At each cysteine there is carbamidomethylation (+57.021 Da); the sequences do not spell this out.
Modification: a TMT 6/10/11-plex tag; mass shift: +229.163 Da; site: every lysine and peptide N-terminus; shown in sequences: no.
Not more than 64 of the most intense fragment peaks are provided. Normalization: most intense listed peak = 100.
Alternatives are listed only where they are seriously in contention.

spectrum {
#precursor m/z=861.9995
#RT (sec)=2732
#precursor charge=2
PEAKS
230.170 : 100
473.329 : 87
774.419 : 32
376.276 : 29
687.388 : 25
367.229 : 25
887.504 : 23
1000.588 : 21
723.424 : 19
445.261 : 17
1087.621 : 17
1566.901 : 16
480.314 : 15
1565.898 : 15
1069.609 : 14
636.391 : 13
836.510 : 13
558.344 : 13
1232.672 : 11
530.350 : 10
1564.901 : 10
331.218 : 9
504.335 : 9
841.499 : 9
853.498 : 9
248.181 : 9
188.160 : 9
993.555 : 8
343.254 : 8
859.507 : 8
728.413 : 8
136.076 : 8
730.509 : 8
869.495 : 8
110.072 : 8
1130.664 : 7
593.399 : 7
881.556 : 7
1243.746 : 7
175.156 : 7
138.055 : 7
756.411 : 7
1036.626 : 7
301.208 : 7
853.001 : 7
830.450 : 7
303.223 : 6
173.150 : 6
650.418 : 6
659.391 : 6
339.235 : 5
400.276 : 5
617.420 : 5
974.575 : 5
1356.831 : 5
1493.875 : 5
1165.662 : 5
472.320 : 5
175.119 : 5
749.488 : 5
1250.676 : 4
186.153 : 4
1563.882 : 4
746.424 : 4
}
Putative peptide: TNLESILSYPK
Estimated probability: 90%
Mods: only the fixed ones
Monoisotopic mass: 1721.9969 Da
Matched intensity: 66%
Backbone bonds with an ion: 10 of 10
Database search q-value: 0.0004
From protein: Plasma protease C1 inhibitor (SERPING1, P05155)
Position in protein: 191-201
Observed mass: 1721.984 Da
Order taken from the database: none
Identified fragments: 136.08 is imm. Y; 230.17 is cleaved tag; 303.22 is a(1)+; 331.22 is b(1)+; 376.28 is y(1)+; 445.26 is b(2)+; 473.33 is y(2)+; 530.35 is a(3)+; 558.34 is b(3)+; 636.39 is y(3)+; 659.39 is a(4)+; 687.39 is b(4)+; 723.42 is y(4)+; 746.42 is a(5)+; 756.41 is b(5)-H2O+; 774.42 is b(5)+; 836.51 is y(5)+; 853.00 is prec-H2O++; 853.50 is prec-NH3++; 859.51 is a(6)+; 869.50 is b(6)-H2O+; 887.50 is b(6)+; 1000.59 is b(7)+; 1036.63 is y(7)+; 1069.61 is b(8)-H2O+; 1087.62 is b(8)+; 1165.66 is y(8)+; 1232.67 is b(9)-H2O+; 1250.68 is b(9)+

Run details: The biological source of the sample is Homo sapiens. Sample conditions: run type: fraction series; material: synovial tissue; mixed groups: rheumatoid arthritis pools and osteoarthritis pools; extract: high pH reversed-phase peptide fraction. The protease used was trypsin. Mass spectrometer Q Exactive, fragmentation HCD.